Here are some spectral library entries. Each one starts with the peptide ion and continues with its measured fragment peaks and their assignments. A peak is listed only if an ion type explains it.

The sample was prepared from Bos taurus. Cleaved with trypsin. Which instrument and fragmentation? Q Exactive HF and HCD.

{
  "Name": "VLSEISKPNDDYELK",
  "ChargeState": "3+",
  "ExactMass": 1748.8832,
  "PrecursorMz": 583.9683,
  "x": [129.102,136.076,147.113,185.165,213.159,260.197,312.154,330.165,442.158,552.301,561.276,604.792,661.335,734.264,769.371,993.449,1208.580],
  "y": [67,42,27,100,26,20,9,14,8,13,8,10,9,9,24,94,23],
  "ion": ["y1-H2O","Y immonium","y1","a2","b2","y2","int(LSE-H2O)","int(LSE)","int(PNDD)","y4","y9++","y10++","y11++","int(PNDDYE)","y13++","y8","y10"]
}
Chance of being right: 99%

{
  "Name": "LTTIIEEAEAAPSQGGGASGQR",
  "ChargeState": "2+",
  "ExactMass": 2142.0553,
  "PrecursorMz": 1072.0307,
  "x": [175.119,187.144,215.141,298.175,316.182,372.176,401.274,411.261,429.268,689.330,817.394,904.425,983.477,984.464,1000.525,1001.473,1054.501,1063.010,1143.550,1254.599,1272.590,1343.634,1472.673,1601.713,1714.809],
  "y": [11,4,5,14,8,4,4,10,7,7,3,4,4,7,3,100,13,20,31,5,20,22,14,21,13],
  "ion": ["y1","a2","b2","b3-H2O","b3","int(IEE)","a4","b4-H2O","b4","y8","y9","y10","y11-H2O","y11-NH3","b9","y11","y12-H2O","prec-H2O++","y13","y14-H2O","y14","y15","y16","y17","y18"]
}
Chance of being right: 99%

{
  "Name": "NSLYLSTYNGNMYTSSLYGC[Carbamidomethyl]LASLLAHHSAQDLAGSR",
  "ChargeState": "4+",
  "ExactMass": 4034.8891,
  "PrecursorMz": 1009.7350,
  "x": [136.076,174.087,175.119,201.123,202.082,249.160,277.155,287.172,297.156,315.166,319.171,478.229,503.293,591.314,681.847,781.903,817.423,873.965,904.448,953.978,982.492,1041.506,1055.514,1064.028,1120.568,1164.083,1178.566,1207.602,1227.569,1249.609,1258.126,1339.657,1358.608,1362.686,1405.177,1405.680,1475.773,1490.710,1547.721,1562.799,1633.836],
  "y": [51,11,13,8,35,13,13,16,27,86,9,40,30,16,9,18,36,17,34,18,90,47,8,100,30,31,43,56,8,44,59,48,14,20,11,23,8,11,9,12,8],
  "ion": ["Y immonium","a2","y1","int(SL)","b2","int(LY-CO)","int(LY)","a3","b3-H2O","b3","y3","b4","y5","b5","y13++","y15++","y8","y17++","y9","y18++","y19++","y10","y20-NH3++","y20++","y21++","y22++","y11","y23++","b11","y12","y24++","y25++","b12","y13","y26++","y26++ iso1","y14","y28++","y29++","y15","y16"]
}
Chance of being right: 99%

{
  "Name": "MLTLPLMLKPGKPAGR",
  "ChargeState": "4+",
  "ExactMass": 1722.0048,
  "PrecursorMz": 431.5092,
  "x": [175.119,200.619,217.137,245.133,283.176,286.150,303.176,341.701,342.183,400.231,405.750,422.257,455.266,527.811,584.355,585.347,632.881,633.379,665.363,682.398,810.499,923.575,1054.626],
  "y": [46,12,82,21,9,19,11,8,19,30,18,36,9,27,29,11,21,23,8,100,15,8,9],
  "ion": ["y1","y4++","a2","b2","int(KPG)","y3-NH3","y3","y7++","int(PLM)","y4","y8++","y12+++","int(LPLM)","y10++","y11++","y6","y12++","y12++ iso1","y7-NH3","y7","y8","y9","y10"]
}
Chance of being right: 99%